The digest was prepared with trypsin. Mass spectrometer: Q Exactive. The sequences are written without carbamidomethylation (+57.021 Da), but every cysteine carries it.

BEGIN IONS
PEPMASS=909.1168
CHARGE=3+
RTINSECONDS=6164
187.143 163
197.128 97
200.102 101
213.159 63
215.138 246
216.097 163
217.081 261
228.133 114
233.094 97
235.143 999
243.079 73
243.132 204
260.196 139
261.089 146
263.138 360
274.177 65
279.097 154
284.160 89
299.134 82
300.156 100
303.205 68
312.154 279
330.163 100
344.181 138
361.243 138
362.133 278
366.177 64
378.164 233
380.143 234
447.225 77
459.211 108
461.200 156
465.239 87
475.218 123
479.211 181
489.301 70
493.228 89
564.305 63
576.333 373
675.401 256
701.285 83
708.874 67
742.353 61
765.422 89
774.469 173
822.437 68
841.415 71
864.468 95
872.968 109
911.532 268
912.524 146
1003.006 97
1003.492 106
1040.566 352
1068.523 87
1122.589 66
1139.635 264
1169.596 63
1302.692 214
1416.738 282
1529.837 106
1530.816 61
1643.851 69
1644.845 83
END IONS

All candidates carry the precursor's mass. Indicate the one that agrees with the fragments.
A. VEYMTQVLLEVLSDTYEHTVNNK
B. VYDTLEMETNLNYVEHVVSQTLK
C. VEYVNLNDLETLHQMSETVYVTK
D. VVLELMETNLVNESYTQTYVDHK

B
Count the b and y ions that match: 1 for A, 20 for B, 0 for C and 1 for D.

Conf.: 0.99
Matched peaks:
mz,ion
235.14,a2
576.33,y5
263.14,b2
1040.57,y9
1416.74,y12
312.15,int. DTL-18
362.13,int. YDT-18
911.53,y8
1139.64,y10
217.08,int. DT
675.40,y6
215.14,int. TL
380.14,int. YDT
378.16,b3
1302.69,y11
243.13,int. LE
479.21,b4
774.47,y7
216.10,int. TN
187.14,int. TL-28
461.20,b4-18
279.10,int. YD
261.09,int. EM
260.20,y2
344.18,int. TLE
361.24,y3
475.22,int. TLEM
228.13,int. NL
872.97,y15^2+
1529.84,y13
330.16,int. DTL
197.13,int. TL-18
233.09,int. EM-28
1003.01,y17^2+
493.23,int. YDTL
765.42,y13^2+
243.08,int. EM-18
489.30,y4
822.44,y14^2+
708.87,y12^2+
366.18,int. VEH